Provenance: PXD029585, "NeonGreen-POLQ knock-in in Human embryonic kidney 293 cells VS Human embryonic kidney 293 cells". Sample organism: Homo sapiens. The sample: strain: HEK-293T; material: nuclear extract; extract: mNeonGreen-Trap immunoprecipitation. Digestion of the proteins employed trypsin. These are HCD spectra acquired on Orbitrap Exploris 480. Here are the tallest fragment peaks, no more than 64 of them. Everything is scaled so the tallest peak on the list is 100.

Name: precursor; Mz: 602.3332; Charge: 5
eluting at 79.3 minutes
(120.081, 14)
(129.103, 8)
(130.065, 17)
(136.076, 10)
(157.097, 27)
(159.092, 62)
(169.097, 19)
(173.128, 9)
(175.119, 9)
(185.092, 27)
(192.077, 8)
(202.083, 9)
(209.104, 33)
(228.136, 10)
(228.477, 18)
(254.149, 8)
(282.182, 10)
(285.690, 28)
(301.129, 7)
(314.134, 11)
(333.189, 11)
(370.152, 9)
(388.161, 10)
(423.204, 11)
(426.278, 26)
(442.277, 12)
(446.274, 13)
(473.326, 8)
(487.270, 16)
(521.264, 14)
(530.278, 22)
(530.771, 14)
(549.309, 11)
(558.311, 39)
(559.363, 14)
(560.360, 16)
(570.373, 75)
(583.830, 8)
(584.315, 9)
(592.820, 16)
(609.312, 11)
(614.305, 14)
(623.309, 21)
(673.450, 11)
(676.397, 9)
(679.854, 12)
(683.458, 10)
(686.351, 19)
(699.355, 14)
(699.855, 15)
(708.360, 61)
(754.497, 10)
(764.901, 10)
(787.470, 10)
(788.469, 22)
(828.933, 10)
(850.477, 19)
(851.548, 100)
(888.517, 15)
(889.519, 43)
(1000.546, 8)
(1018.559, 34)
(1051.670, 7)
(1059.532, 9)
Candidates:
#1 AHNGSLQHLTWLGLQWNSLPALPGIRK 0.99
PTMs: none; Chemical formula: C138H215N41O35; Monoisotopic mass: 3006.6304 Da; Matched intensity: 57%; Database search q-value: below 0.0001; Neutral mass: 3006.630 Da; Order taken from the database: A1-H2, N3-H8, L9-T10, W16-N17, S18-L19, G24-K27
Fragment assignments: y1-18 at 129.103; imm(W) at 159.092; int. PA at 169.097; int. NS at 202.083; b2 at 209.104; int. LPA at 282.182; y5^2+ at 285.690; int. WN at 301.129; int. WNS-18 at 370.152; int. WNS at 388.161; b8^2+ at 423.204; y8^2+ at 426.278; y4 at 473.326; b10-18^2+ at 521.264; b10^2+ at 530.278; y5 at 570.373; b11-18^2+ at 614.305; b11^2+ at 623.309; y12^2+ at 676.397; b12^2+ at 679.854; y6 at 683.458; b13-18^2+ at 699.355; b13-17^2+ at 699.855; b13^2+ at 708.360; y7 at 754.497; b14^2+ at 764.901; y14-17^2+ at 788.469; b15^2+ at 828.933; y8 at 851.548; y10 at 1051.670; b10 at 1059.532